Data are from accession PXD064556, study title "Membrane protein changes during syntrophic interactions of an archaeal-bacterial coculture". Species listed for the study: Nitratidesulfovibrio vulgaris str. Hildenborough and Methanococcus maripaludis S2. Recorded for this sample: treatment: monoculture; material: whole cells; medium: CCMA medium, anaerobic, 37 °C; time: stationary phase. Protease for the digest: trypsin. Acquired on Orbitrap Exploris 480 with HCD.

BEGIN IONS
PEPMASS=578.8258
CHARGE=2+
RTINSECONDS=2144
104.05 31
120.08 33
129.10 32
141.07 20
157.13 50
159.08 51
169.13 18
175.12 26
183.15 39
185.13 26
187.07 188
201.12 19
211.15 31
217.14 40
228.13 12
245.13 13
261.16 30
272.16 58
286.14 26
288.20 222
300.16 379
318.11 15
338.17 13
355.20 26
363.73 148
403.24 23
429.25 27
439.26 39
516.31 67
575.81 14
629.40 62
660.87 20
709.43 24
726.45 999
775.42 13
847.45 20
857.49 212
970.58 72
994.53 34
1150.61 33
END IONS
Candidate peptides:
1. GEIMPIIDLR 99%
Modified residues: none | Theoretical neutral mass: 1155.6322 Da | Explained intensity: 85% | Backbone bonds with an ion: 7 of 9 | Protein: Chemotaxis protein CheW (cheW, Q6LYR3) | Residues: 51-60 | Neutral mass: 1155.637 Da | Order taken from the database: G1-E2, I7-D8
Labelled peaks: y6 (726.45), b3 (300.16), y2 (288.20), y7 (857.49), b2 (187.07), y6 2+ (363.73), y8 (970.58), y4 (516.31), y5 (629.40), a3 (272.16), a2 (159.08), internal IM-CO (217.14), internal PI-CO (183.15), internal PIID (439.26), immonium M (104.05), internal PI (211.15), y7 2+ (429.25), y1 (175.12), y6-NH3 (709.43), internal IM (245.13)